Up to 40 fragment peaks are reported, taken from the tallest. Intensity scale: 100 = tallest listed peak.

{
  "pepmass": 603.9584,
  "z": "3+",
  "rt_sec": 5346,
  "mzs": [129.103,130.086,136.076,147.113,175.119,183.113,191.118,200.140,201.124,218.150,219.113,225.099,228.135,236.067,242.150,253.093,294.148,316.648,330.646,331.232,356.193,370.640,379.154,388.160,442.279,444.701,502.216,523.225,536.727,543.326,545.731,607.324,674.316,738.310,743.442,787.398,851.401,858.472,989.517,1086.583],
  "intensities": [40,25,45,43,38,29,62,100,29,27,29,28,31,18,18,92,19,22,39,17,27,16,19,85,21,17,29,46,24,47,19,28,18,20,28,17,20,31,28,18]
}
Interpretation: DHGNVHDLDSLTALM[Oxidation]R
Certainty: firm, 99%
Molecular formula: C74H120N24O27S
Matched intensity: 46%
Cleavages seen: 9 of 15
Order taken from the database: D1-H2, G3-V5, T12-M15
Interpreted peaks: y1 at 175.119; a2 at 225.099; b2 at 253.093; b6^2 at 330.646; b7-H2O^2 at 379.154; b7^2 at 388.160; y4-CH4SO at 442.279; b8^2 at 444.701; b9^2 at 502.216; b5 at 523.225; b10-H2O^2 at 536.727; y5-CH4SO at 543.326; b10^2 at 545.731; y5 at 607.324; y7-CH4SO at 743.442; y8-CH4SO at 858.472; y10-CH4SO at 1086.583

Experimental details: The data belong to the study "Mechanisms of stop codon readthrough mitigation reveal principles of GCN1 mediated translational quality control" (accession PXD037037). Species in the dataset: Caenorhabditis elegans and Homo sapiens. Digestion of the proteins employed trypsin. Instrument used: Q Exactive HF. Fragmentation used: HCD.